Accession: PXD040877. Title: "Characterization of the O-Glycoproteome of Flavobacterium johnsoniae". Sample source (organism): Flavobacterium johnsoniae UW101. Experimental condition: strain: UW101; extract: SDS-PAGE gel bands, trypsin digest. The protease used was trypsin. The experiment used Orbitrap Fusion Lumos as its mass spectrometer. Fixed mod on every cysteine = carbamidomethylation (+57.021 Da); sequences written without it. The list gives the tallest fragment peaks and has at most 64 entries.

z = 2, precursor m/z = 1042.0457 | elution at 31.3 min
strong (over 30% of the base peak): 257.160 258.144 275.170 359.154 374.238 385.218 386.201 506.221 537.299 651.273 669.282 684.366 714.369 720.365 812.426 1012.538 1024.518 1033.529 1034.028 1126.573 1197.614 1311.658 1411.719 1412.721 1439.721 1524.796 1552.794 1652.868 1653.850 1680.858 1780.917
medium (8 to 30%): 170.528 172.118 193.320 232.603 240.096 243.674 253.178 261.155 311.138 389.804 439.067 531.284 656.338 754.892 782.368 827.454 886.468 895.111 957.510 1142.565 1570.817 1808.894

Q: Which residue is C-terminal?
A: K, lysine.

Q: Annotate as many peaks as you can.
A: {"y2": 275.170, "y4": 531.284, "y7": 886.468, "y8": 957.510, "y10": 1142.565, "b6": 714.369, "b7": 827.454, "b9": 1012.538, "b10": 1126.573, "b11": 1197.614, "b12": 1311.658, "b12²⁺": 656.338, "b13": 1439.721, "b13²⁺": 720.365, "b14": 1552.794, "b15": 1680.858, "b16": 1808.894, "y2-H2O": 257.160, "y2-NH3": 258.144, "y3-H2O": 385.218, "y3-NH3": 386.201, "y13-NH3²⁺": 754.892, "a13": 1411.719, "a14": 1524.796, "a15": 1652.868, "a16": 1780.917, "p-NH3²⁺": 1033.529, "p-NH3²⁺+i": 1034.028, "a13+i": 1412.721}

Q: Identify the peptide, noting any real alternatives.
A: VSLEERLNANANQLQQQK
Chance of being right: 0.99
Other candidates: n/a